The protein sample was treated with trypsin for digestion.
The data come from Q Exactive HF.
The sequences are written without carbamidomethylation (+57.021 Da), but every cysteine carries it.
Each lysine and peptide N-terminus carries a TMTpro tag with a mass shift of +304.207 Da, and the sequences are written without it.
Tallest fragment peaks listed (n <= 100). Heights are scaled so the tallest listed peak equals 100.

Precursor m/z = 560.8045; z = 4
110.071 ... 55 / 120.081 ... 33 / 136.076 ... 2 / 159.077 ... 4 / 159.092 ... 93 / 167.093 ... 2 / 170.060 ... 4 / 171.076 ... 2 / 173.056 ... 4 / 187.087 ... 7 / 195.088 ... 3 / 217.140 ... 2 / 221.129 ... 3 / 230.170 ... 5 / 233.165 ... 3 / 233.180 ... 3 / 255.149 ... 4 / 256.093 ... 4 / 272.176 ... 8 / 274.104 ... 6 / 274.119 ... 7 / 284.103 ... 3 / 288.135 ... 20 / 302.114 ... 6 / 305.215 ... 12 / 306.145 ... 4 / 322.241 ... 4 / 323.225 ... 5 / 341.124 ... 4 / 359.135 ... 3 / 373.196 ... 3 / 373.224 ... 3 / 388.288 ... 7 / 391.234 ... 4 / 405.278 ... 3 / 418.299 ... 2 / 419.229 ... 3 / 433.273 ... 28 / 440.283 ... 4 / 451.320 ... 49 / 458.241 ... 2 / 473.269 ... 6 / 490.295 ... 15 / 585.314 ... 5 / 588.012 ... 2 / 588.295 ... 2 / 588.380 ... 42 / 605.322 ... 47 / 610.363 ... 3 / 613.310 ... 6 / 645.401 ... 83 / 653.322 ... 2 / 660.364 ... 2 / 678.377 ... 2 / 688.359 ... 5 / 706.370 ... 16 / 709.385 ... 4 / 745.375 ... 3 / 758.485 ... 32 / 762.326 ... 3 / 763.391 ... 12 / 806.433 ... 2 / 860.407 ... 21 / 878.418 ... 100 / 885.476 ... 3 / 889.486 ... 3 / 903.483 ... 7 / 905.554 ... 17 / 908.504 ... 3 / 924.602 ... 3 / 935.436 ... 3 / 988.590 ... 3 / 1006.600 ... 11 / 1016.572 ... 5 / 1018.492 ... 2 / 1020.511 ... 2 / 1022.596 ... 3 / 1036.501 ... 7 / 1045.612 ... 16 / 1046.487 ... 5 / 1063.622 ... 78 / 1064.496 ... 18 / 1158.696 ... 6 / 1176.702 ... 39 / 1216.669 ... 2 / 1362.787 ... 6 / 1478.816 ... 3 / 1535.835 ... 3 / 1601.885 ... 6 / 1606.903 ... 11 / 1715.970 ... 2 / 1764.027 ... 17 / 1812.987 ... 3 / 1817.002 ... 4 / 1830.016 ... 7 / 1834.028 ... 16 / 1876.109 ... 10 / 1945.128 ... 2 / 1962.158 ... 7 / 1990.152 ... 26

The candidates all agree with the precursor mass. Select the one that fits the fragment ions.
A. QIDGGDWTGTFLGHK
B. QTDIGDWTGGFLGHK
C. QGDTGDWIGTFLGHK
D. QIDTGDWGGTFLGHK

Chosen: C (QGDTGDWIGTFLGHK).

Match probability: 0.99
What each peak is: 451.32 y1+, 588.38 y2+, 645.40 y3+, 758.49 y4+, 905.55 y5+, 1006.60 y6+, 1063.62 y7+, 1176.70 y8+, 1362.79 y9+, 433.27 b1+, 490.30 b2+, 605.32 b3+, 706.37 b4+, 763.39 b5+, 878.42 b6+, 1064.50 b7+, 988.59 y6-H2O+, 1045.61 y7-H2O+, 1158.70 y8-H2O+, 473.27 b2-NH3+, 588.30 b3-NH3+, 688.36 b4-H2O+, 745.38 b5-H2O+, 860.41 b6-H2O+, 1046.49 b7-H2O+, 405.28 a1+, 678.38 a4+, 1036.50 a7+, 159.08 internal TG, 167.09 internal GH-CO, 173.06 internal GD, 195.09 internal GH, 256.09 internal GDT-H2O, 274.10 internal GDT, 274.12 internal DW-CO, 288.14 internal GTF-H2O, 302.11 internal DW, 306.15 internal GTF, 359.14 internal GDW, 419.23 internal IGTF, 458.24 internal WIGT, 110.07 immonium H, 120.08 immonium F, 159.09 immonium W, 305.22 whole tag